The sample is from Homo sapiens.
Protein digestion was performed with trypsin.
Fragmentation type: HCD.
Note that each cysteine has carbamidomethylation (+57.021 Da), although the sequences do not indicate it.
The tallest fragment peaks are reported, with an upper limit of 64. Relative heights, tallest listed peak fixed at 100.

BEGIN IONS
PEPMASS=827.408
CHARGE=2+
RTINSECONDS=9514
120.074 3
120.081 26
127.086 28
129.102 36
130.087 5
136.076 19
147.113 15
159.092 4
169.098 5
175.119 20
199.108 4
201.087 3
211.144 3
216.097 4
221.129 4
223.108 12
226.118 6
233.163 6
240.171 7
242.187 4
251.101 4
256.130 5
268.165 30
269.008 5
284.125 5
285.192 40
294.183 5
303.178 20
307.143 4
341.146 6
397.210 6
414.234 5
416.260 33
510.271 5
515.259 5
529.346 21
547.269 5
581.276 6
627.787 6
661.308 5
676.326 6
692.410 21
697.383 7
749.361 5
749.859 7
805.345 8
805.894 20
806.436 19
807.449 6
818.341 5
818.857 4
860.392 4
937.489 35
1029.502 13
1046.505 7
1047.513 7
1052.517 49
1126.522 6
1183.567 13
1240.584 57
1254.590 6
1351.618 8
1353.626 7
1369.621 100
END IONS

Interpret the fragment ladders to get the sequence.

Taking the precursor at m/z 827.408 with its charge of 2+, we get a neutral mass of 1652.801 Da.

Take water plus a proton (19.018) as the start and read the y series from the C-terminus:
y1 175.119: +156.101 = R
y2 303.178: +128.059 = Q
y3 416.260: +113.082 = L/I
y4 529.346: +113.086 = L/I
y5 692.410: +163.064 = Y
y7 937.489: +245.079 = a gap that fits M + N (order open)
y8 1052.517: +115.028 = D
y9 1183.567: +131.050 = M
y10 1240.584: +57.017 = G
y11 1369.621: +129.037 = E
Final y -> MH+: 284.19 = a gap that fits K + R (order open)

The b series goes from the N-terminus, and its starting value is a proton (1.007):
b2 285.192: +284.185 = a gap that fits K + R (order open)
b3 414.234: +129.042 = E

Putting the steps together: [gap 284.185]EGMD[gap 245.079]YLLQR. This is not a full sequence. L is written for L/I.

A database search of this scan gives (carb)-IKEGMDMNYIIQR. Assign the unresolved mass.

284.185 Da is (carb)-IK, whose residues add up to 284.185.
245.079 Da is MN, whose residues add up to 245.083.
Whole peptide: calculated 1652.801 Da, measured 1652.801.

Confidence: secure, 99%
Peak assignments: {"y1": 175.119, "y2": 303.178, "y3": 416.260, "y4": 529.346, "y5": 692.410, "y7": 937.489, "y8": 1052.517, "y9": 1183.567, "y10": 1240.584, "y11": 1369.621, "y12++": 749.361, "b2": 285.192, "b3": 414.234, "b11": 1351.618, "b11++": 676.326, "b2-NH3": 268.165, "b3-NH3": 397.210, "a1": 129.102, "imm. Y": 136.076, "y12++ M+1": 749.859}